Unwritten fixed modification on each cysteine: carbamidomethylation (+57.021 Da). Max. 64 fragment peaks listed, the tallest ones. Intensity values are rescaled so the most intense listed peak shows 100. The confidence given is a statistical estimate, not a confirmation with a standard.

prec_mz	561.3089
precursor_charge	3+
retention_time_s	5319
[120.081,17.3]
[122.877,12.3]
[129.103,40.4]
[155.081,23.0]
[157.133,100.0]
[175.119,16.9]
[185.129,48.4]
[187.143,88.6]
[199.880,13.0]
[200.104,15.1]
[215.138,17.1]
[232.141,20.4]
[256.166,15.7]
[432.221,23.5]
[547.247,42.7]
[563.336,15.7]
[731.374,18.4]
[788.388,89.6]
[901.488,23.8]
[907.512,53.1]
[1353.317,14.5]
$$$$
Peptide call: AIAAGAAGVVIGALDAEGR [high, 90%]
PTMs: none; Precursor mass error: -6.5 ppm; Bonds covered: 9 of 18; Source protein: PF03932 family protein CutC (cutC, A0AAJ5VAC6); Residues whose order the peaks leave open: A1-I2, A4-V10, A13-L14, A16-E17
Assignments: 157.13 is a2; 788.39 is y8; 185.13 is b2; 547.25 is y5; 901.49 is y9; 432.22 is y4; 232.14 is y2; 731.37 is y7; 175.12 is y1; 256.17 is b3; 200.10 is int. AAG

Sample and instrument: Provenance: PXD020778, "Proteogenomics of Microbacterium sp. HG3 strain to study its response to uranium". The material is from Microbacterium sp. Recorded for this sample: strain: HG3. Protein digestion was performed with trypsin. The spectra were recorded on Q Exactive HF.